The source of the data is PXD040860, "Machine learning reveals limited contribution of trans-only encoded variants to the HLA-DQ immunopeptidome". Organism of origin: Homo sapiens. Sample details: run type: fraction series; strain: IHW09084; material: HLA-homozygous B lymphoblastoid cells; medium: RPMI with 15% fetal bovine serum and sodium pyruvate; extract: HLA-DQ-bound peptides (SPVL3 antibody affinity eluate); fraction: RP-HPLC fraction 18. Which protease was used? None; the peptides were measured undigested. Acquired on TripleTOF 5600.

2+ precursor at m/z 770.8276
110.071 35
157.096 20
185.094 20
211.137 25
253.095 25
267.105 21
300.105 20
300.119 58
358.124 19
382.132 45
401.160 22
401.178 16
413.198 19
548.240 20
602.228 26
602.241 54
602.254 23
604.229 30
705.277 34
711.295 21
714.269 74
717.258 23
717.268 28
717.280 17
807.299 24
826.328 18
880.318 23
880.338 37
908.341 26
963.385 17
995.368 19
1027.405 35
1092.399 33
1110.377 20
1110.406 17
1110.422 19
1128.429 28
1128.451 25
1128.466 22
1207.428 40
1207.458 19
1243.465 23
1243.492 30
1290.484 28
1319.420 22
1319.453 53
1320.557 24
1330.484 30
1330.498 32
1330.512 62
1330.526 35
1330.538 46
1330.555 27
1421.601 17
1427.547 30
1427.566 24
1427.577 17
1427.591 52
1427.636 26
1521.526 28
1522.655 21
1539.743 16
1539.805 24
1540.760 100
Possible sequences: {"IPSDTFYDHEDTT": 0.99}
Modified residues: none; Formula: C67H93N15O27; Mass error: +2.7 ppm; Neutral mass: 1539.641 Da; Residues whose order the peaks leave open: H9-D11
Annotated peaks: {"y5": 602.241, "y6": 717.268, "y7": 880.338, "y8": 1027.405, "y9": 1128.451, "y10": 1243.465, "y11": 1330.512, "y12": 1427.566, "b4": 413.198, "b11": 1320.557, "b12": 1421.601, "b12^2": 711.295, "y9-H2O": 1110.422, "y12-H2O^2": 705.277, "int PSD": 300.119, "int PSDTF": 548.240, "immonium H": 110.071}